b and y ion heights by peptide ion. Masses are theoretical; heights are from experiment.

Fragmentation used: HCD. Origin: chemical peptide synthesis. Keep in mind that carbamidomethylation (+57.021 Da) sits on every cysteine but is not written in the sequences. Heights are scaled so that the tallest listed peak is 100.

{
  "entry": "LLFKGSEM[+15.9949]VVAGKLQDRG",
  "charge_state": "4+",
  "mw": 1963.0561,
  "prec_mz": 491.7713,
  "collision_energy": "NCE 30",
  "mz_array": [227.175, 232.140, 294.659, 347.167, 358.706, 387.217, 388.221, 422.735, 461.739, 472.270, 475.226, 521.804, 530.947, 579.970, 588.310, 595.322, 596.326, 617.665, 703.359, 716.405, 731.870, 773.426, 775.435, 795.917, 844.464, 922.470, 943.532, 1021.539],
  "intensity_array": [36.0, 11.0, 4.0, 9.0, 10.0, 31.0, 4.0, 98.0, 11.0, 100.0, 25.0, 30.0, 39.0, 78.0, 42.0, 9.0, 11.0, 41.0, 8.0, 6.0, 87.0, 33.0, 20.0, 22.0, 43.0, 16.0, 12.0, 5.0],
  "annotation": ["b2", "y2", "y5^2+", "y3", "y6^2+", "y7^2+", "b7^2+", "y8^2+", "b8^2+", "y9^2+", "y4", "y10^2+", "y15^3+", "y16^3+", "y5", "y11^2+", "b11^2+", "y17^3+", "y13^2+", "y6", "y14^2+", "y7", "b7", "y15^2+", "y8", "b8", "y9", "b9"]
}

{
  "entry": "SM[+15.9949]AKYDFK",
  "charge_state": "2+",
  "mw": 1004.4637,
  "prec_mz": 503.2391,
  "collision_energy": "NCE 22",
  "mz_array": [147.113, 235.075, 294.181, 306.112, 572.271, 700.366, 712.297, 771.404, 859.365],
  "intensity_array": [9.0, 9.0, 96.0, 4.0, 5.0, 3.0, 100.0, 16.0, 7.0],
  "annotation": ["y1", "b2", "y2", "b3", "y4", "y5", "b6", "y6", "b7"]
}

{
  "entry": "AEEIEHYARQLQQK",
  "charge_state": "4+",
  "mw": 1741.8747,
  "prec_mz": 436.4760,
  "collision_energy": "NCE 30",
  "mz_array": [147.113, 201.087, 275.171, 330.130, 391.216, 400.741, 403.230, 434.230, 436.259, 471.925, 514.939, 516.314, 517.791, 557.953, 586.320, 650.841, 707.383, 771.905, 800.474, 871.511, 1034.574],
  "intensity_array": [27.4, 46.6, 11.0, 4.1, 31.5, 2.7, 4.1, 11.0, 28.8, 28.8, 17.8, 4.1, 76.7, 8.2, 100.0, 95.9, 41.1, 6.8, 1.4, 9.6, 12.3],
  "annotation": ["y1", "b2", "y2", "b3", "y9^3+", "y6^2+", "y3", "y10^3+", "y7^2+", "y11^3+", "y12^3+", "y4", "y8^2+", "y13^3+", "y9^2+", "y10^2+", "y11^2+", "y12^2+", "y6", "y7", "y8"]
}

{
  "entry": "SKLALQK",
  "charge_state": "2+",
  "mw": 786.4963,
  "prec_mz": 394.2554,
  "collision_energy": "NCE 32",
  "mz_array": [147.113, 216.134, 275.171, 329.218, 350.739, 388.255, 400.255, 459.293, 513.340, 572.377, 700.472],
  "intensity_array": [31.0, 41.0, 32.0, 14.0, 12.0, 28.0, 12.0, 48.0, 8.0, 100.0, 3.0],
  "annotation": ["y1", "b2", "y2", "b3", "y6^2+", "y3", "b4", "y4", "b5", "y5", "y6"]
}

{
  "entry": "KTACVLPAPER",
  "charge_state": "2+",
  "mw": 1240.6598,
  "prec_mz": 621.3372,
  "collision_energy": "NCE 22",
  "mz_array": [175.119, 230.150, 301.187, 401.214, 461.218, 471.247, 557.290, 560.286, 569.304, 673.370, 682.388, 781.457, 841.460, 941.487, 1012.524, 1067.555, 1113.572],
  "intensity_array": [14.6, 12.2, 7.3, 9.8, 7.3, 7.3, 7.3, 26.8, 100.0, 53.7, 41.5, 14.6, 7.3, 14.6, 34.2, 7.3, 51.2],
  "annotation": ["y1", "b2", "b3", "y3", "b4", "y8^2+", "y10^2+", "b5", "y5", "b6", "y6", "y7", "b8", "y8", "y9", "b10", "y10"]
}

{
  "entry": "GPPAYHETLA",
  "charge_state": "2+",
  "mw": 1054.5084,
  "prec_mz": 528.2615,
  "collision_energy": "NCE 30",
  "mz_array": [155.081, 203.139, 252.134, 323.171, 427.196, 451.224, 483.738, 499.751, 570.288, 623.294, 733.352, 752.336, 804.389, 853.384, 901.441, 966.468],
  "intensity_array": [65.0, 10.0, 6.0, 4.0, 5.0, 6.0, 7.0, 5.0, 12.0, 3.0, 8.0, 3.0, 7.0, 12.0, 100.0, 4.0],
  "annotation": ["b2", "y2", "b3", "b4", "b8^2+", "y8^2+", "b9^2+", "y9^2+", "y5", "b6", "y6", "b7", "y7", "b8", "y8", "b9"]
}

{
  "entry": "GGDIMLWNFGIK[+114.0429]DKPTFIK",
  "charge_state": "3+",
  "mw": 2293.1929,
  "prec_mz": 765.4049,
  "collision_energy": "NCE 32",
  "mz_array": [115.050, 147.113, 230.077, 260.197, 343.161, 407.265, 474.202, 508.313, 545.816, 587.286, 602.358, 605.366, 630.869, 704.403, 733.461, 761.425, 845.424, 848.488, 854.464, 911.007, 976.527, 1090.625, 1203.710, 1260.731, 1407.799, 1521.842],
  "intensity_array": [14.0, 24.0, 96.0, 18.0, 55.0, 11.0, 37.0, 5.0, 13.0, 10.0, 10.0, 51.0, 22.0, 46.0, 37.0, 67.0, 10.0, 28.0, 100.0, 65.0, 52.0, 42.0, 13.0, 57.0, 22.0, 14.0],
  "annotation": ["b2", "y1", "b3", "y2", "b4", "y3", "b5", "y4", "y8^2+", "b6", "y9^2+", "y5", "y10^2+", "y11^2+", "y6", "y12^2+", "b14^2+", "y7", "y13^2+", "y14^2+", "y15^2+", "y8", "y9", "y10", "y11", "y12"]
}

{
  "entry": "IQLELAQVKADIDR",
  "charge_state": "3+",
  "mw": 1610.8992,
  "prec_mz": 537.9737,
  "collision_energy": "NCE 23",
  "mz_array": [242.150, 355.234, 508.280, 564.822, 589.294, 629.344, 685.886, 749.915],
  "intensity_array": [23.0, 3.0, 4.0, 5.0, 1.0, 17.0, 100.0, 12.0],
  "annotation": ["b2", "b3", "y9^2+", "y10^2+", "y5", "y11^2+", "y12^2+", "y13^2+"]
}

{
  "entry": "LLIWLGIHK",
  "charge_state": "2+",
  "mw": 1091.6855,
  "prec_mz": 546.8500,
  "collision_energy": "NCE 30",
  "mz_array": [147.113, 227.175, 284.172, 340.259, 377.224, 433.766, 454.277, 490.308, 526.339, 567.361, 753.441, 866.525, 979.609],
  "intensity_array": [14.0, 90.0, 22.0, 12.0, 3.0, 45.0, 29.0, 9.0, 7.0, 45.0, 100.0, 93.0, 5.0],
  "annotation": ["y1", "b2", "y2", "b3", "y6^2+", "y7^2+", "y4", "y8^2+", "b4", "y5", "y6", "y7", "y8"]
}

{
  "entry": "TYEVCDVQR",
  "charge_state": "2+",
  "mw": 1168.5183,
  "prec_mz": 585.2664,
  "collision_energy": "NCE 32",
  "mz_array": [175.119, 265.118, 303.178, 339.155, 388.690, 394.161, 402.246, 493.229, 517.273, 534.743, 677.304, 776.372, 905.415, 1068.478],
  "intensity_array": [14.0, 41.0, 7.0, 3.0, 2.0, 20.0, 18.0, 2.0, 12.0, 1.0, 55.0, 60.0, 100.0, 4.0],
  "annotation": ["y1", "b2", "y2", "y5^2+", "y6^2+", "b3", "y3", "b4", "y4", "y8^2+", "y5", "y6", "y7", "y8"]
}

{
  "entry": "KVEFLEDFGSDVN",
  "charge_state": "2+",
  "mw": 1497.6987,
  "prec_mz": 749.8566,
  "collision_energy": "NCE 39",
  "mz_array": [133.061, 228.171, 232.129, 357.213, 504.282, 617.366, 746.408, 861.435, 1008.504, 1065.525, 1152.557, 1267.584],
  "intensity_array": [100.0, 7.0, 17.0, 20.0, 16.0, 23.0, 16.0, 45.0, 6.0, 4.0, 2.0, 10.0],
  "annotation": ["y1", "b2", "y2", "b3", "b4", "b5", "b6", "b7", "b8", "b9", "b10", "b11"]
}

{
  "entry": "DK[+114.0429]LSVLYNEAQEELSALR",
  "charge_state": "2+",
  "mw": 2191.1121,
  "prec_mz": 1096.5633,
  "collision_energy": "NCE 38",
  "mz_array": [175.119, 288.203, 358.172, 359.240, 446.272, 471.256, 559.356, 657.357, 688.399, 817.441, 945.500, 1016.537, 1145.580, 1259.623, 1422.686, 1535.770, 1634.838, 1721.870, 1834.954],
  "intensity_array": [35.0, 10.0, 22.0, 9.0, 20.0, 34.0, 18.0, 9.0, 12.0, 18.0, 14.0, 45.0, 33.0, 57.0, 100.0, 78.0, 12.0, 29.0, 12.0],
  "annotation": ["y1", "y2", "b2", "y3", "y4", "b3", "y5", "b5", "y6", "y7", "y8", "y9", "y10", "y11", "y12", "y13", "y14", "y15", "y16"]
}

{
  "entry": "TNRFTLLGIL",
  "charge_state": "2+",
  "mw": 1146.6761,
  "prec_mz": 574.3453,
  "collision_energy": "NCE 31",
  "mz_array": [132.102, 245.186, 302.207, 372.199, 415.292, 452.256, 519.267, 620.315, 733.399, 846.483, 903.505, 1016.589],
  "intensity_array": [13.0, 7.0, 2.0, 2.0, 1.0, 6.0, 1.0, 3.0, 12.0, 22.0, 100.0, 15.0],
  "annotation": ["y1", "y2", "y3", "b3", "y4", "b8^2+", "b4", "b5", "b6", "b7", "b8", "b9"]
}